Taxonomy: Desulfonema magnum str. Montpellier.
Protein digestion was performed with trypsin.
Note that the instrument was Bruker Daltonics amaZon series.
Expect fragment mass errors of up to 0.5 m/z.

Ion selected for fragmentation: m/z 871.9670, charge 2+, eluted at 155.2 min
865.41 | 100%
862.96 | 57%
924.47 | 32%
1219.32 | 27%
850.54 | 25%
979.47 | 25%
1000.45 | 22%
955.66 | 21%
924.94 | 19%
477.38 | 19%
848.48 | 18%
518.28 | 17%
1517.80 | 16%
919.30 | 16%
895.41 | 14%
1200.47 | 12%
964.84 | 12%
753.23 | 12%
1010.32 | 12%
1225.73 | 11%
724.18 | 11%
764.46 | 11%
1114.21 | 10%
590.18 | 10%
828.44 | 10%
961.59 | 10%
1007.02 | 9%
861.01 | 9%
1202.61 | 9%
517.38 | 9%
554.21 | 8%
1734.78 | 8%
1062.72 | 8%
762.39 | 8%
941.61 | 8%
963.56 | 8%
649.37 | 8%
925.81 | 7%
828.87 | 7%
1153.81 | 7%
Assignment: ILHILTADIAEAFGMK
Est. probability: 0.90
Modifications: none
Elemental formula: C80H131N19O22S
Calculated mass: 1741.9437 Da
Mass error: -13.9 ppm
Share of listed intensity explained: 16%
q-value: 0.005
Protein match: GAF domain-containing protein (dnm_047760, A0A975BN32)
Residues: 191-206
Neutral mass: 1741.919 Da
What each peak is:
865.41 | 100% (none)
862.96 | 57% (parent-H2O++)
924.47 | 32% (none)
1219.32 | 27% (none)
850.54 | 25% (none)
979.47 | 25% (none)
1000.45 | 22% (none)
955.66 | 21% (none)
924.94 | 19% (none)
477.38 | 19% (b_4)
848.48 | 18% (none)
518.28 | 17% (none)
1517.80 | 16% (none)
919.30 | 16% (none)
895.41 | 14% (none)
1200.47 | 12% (none)
964.84 | 12% (none)
753.23 | 12% (y_7)
1010.32 | 12% (none)
1225.73 | 11% (none)
724.18 | 11% (none)
764.46 | 11% (none)
1114.21 | 10% (none)
590.18 | 10% (b_5)
828.44 | 10% (none)
961.59 | 10% (none)
1007.02 | 9% (none)
861.01 | 9% (none)
1202.61 | 9% (none)
517.38 | 9% (none)
554.21 | 8% (none)
1734.78 | 8% (none)
1062.72 | 8% (none)
762.39 | 8% (b_7)
941.61 | 8% (none)
963.56 | 8% (none)
649.37 | 8% (none)
925.81 | 7% (none)
828.87 | 7% (none)
1153.81 | 7% (none)